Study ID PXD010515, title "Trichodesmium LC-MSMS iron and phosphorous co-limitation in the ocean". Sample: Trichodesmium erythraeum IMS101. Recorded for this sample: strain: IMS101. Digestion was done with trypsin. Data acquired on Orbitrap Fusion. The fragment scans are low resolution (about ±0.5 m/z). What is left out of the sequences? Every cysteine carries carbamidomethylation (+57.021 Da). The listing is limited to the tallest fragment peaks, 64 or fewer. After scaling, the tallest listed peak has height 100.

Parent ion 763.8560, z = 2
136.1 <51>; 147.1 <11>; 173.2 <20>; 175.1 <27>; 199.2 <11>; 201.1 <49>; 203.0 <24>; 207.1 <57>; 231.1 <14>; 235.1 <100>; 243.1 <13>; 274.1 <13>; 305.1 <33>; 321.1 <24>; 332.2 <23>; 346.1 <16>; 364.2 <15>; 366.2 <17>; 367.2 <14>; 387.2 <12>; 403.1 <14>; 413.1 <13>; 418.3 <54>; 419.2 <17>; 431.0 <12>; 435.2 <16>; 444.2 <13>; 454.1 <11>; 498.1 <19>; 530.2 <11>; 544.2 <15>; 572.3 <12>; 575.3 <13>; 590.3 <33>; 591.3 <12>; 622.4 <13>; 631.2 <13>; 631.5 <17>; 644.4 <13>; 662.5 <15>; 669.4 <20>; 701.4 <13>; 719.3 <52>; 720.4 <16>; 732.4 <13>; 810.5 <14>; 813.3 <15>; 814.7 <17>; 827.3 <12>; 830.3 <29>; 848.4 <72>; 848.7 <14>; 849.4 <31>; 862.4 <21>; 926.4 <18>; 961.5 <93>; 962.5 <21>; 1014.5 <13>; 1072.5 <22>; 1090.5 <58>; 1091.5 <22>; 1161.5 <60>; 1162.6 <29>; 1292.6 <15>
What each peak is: y_1 147.1, y_3 305.1, y_4 418.3, y_6 590.3, y_7 719.3, y_8 848.4, y_9 961.5, y_10 1090.5, y_11 1161.5, y_12 1292.6, b_2 235.1, b_3 366.2, y_2-17 201.1, y_7-18 701.4, y_8-18 830.3, y_10-18 1072.5, a_2 207.1, y_6-18 or y_11-18^2+ 572.3, y_6 isotope 591.3, y_7 isotope 720.4, y_9 isotope 962.5, y_11 isotope 1162.6
Putative IDs:
- YAMAELEEGDISAK: 99%
Mods: none
Molecular formula: C65H103N15O25S
Calculated monoisotopic mass: 1525.6970 Da
Precursor error: +0.3 ppm
Explained intensity: 55%
Bonds covered: 10 of 13
Protein: Light-independent protochlorophyllide reductase subunit N (chlN, Q115L3)
Position in protein: 66-79
Taxon: Trichodesmium erythraeum
Precursor neutral mass: 1525.697 Da